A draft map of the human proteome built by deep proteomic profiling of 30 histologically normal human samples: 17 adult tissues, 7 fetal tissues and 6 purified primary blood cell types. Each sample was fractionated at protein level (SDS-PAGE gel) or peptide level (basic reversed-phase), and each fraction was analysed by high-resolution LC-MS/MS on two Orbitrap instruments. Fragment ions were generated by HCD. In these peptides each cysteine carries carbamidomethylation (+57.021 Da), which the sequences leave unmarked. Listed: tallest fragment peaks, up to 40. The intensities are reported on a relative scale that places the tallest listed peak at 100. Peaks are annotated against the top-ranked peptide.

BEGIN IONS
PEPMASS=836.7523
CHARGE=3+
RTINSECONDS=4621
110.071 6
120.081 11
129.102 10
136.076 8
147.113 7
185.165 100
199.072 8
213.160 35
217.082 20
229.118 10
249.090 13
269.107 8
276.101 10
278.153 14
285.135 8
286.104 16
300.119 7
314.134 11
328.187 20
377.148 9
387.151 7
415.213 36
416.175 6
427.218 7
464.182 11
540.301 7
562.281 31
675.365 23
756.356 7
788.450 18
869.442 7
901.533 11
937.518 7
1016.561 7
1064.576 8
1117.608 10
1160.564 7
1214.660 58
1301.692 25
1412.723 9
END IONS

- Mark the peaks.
  y1 +K 147.113, y2 +M 278.153, y3 +H 415.213, y4 +F 562.281, y5 +L 675.365, y6 +L 788.450, y7 +I 901.533, y8 +D 1016.561, y9 +T 1117.608, y10 +P 1214.660, y11 +S 1301.692, b2 +VL 213.160, b3 +D 328.187, y1-H2O 129.102, y12-NH3 1412.723, a2 185.165, internal-DT-H2O 199.072, internal-DT 217.082, internal-LD 229.118, internal-TM(+15.99) 249.090, internal-HM 269.107, internal-M(+15.99)Q 276.101, internal-FH 285.135, internal-PTD 314.134, internal-TM(+15.99)Q 377.148, internal-FHM 416.175, internal-PTDI 427.218, internal-TM(+15.99)QS 464.182, internal-PTDIL 540.301, imm(H) 110.071, imm(F) 120.081

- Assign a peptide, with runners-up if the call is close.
  VLDTSESVTM(+15.99)QSPTDILLFHMK
Estimated confidence: 0.99
Other candidates: none

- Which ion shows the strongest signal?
  m/z 185.165 is labelled a2, which refers to the first 2 residues (VL), charge 1+, minus CO.